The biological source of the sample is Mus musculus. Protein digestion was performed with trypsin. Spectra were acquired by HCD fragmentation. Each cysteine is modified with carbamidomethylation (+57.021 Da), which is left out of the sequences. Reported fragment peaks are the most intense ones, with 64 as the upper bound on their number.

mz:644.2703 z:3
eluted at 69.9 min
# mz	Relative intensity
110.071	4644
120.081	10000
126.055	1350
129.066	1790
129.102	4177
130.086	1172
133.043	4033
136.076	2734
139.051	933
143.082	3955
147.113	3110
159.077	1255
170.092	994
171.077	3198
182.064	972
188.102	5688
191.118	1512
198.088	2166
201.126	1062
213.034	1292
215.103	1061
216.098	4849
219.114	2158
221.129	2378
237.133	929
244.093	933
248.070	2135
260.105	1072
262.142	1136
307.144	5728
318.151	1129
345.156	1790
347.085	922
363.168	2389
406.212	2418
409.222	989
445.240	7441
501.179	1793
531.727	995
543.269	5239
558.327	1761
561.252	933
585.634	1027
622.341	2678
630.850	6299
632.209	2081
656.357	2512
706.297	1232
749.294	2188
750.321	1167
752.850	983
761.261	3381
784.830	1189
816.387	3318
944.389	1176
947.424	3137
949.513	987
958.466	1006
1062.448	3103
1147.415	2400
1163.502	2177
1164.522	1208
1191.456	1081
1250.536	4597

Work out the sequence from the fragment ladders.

Precursor: m/z 644.2703; charge: 3+; neutral mass: 1929.789 Da.

y ladder, read from the C-terminal end, beginning with water plus a proton (19.018):
y1 147.113: +128.095 = K
y2 307.144: +160.031 = C(+57.02)
y3 406.212: +99.068 = V
y4 543.269: +137.057 = H
y5 656.357: +113.088 = L/I
y6 816.387: +160.030 = C(+57.02)
y7 947.424: +131.037 = M
y8 1062.448: +115.024 = D
y9 1163.502: +101.054 = T
y10 1250.536: +87.034 = S
Subtract the last y ion from the whole peptide (MH+): 680.26 = an unassigned stretch

b ions in order from the N-terminus, measured from a proton (1.007):
b2 216.098: +215.091 = a gap consistent with N + T, or Q + S
b3 363.168: +147.070 = F

Joining the ladders at b 363.168 and y 1250.536: 318.10 = an unassigned stretch

That gives [215.091]F[318.10]STDMCLHVCK; these steps do not settle the rest. Mass does not tell L from I, so L stands for either.

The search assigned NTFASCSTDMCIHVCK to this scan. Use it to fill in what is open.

The gap of 215.091 is NT, calculated 215.091.
The gap of 318.10 is ASC(+57.02), calculated 318.100.
Whole peptide: calculated 1929.784 Da, measured 1929.789.

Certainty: high
Annotation:
147.113  y1
307.144  y2
406.212  y3
543.269  y4
656.357  y5
816.387  y6
947.424  y7
1062.448  y8
531.727  y8++
1163.502  y9
1250.536  y10
749.294  y12++
784.830  y13++
216.098  b2
363.168  b3
129.102  y1-H2O
130.086  y1-NH3
198.088  b2-H2O
345.156  b3-H2O
188.102  a2
159.077  internal-AS
191.118  internal-FA-CO
219.114  internal-FA
237.133  internal-HV
248.070  internal-SC
260.105  internal-VC
110.071  H immonium
120.081  F immonium
133.043  C(cam) immonium